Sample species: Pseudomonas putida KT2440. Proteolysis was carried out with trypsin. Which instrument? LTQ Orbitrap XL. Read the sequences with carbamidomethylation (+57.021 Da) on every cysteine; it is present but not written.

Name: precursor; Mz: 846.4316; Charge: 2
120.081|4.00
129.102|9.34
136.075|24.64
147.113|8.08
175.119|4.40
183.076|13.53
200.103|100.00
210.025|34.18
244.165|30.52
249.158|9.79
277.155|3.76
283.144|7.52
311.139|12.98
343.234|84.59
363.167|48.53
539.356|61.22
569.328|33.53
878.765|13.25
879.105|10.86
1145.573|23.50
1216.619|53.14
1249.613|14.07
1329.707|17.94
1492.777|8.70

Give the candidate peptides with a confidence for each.
AQYLADNDYVPVPVK, high, 99%

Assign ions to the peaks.
147.113: y(1)
343.234: y(3)
539.356: y(5)
1145.573: y(10)
1216.619: y(11)
1329.707: y(12)
1492.777: y(13)
200.103: b(2)
363.167: b(3)
129.102: y(1)-H2O
183.076: b(2)-NH3
249.158: int(YL-CO)
277.155: int(YL)
136.075: Imm-Y